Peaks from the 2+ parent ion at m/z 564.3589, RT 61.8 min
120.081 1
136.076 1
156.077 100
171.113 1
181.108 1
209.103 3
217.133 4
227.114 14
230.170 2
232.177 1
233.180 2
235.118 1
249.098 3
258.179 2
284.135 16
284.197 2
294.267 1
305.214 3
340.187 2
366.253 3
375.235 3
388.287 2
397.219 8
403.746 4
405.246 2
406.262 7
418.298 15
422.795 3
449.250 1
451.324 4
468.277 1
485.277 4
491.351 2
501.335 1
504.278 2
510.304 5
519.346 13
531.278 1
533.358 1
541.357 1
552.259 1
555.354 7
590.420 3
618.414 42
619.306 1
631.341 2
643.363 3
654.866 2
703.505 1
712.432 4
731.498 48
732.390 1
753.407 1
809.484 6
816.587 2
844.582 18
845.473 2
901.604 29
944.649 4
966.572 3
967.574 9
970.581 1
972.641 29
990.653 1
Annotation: 156.077 is y1; 227.114 is y2; 284.135 is y3; 397.219 is y4; 510.304 is y5; 406.262 is b1; 519.346 is b2; 618.414 is b3; 731.498 is b4; 844.582 is b5; 901.604 is b6; 972.641 is b7; 209.103 is y2-18; 501.335 is b2-18; 491.351 is a2; 590.420 is a3; 703.505 is a4; 816.587 is a5; 944.649 is a7; 555.354 is precursor-18^2; 171.113 is internal LG; 284.197 is internal LLG; 305.214 is cleaved tag
Best hit: [TMTpro]-TLVLLGAH, 99%
Mass error: -0.2 ppm | Bonds covered: 7 of 7 | Measured neutral mass: 1126.703 Da

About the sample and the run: The sample is from Mus musculus. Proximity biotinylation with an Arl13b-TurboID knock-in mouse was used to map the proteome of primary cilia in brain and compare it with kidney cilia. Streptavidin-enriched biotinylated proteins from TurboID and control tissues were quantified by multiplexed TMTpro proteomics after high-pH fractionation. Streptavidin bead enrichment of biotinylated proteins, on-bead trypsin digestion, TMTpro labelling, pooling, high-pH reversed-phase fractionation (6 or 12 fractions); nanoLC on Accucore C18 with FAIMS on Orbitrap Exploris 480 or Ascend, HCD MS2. The proteins were cleaved with trypsin. Fragmentation technique: HCD.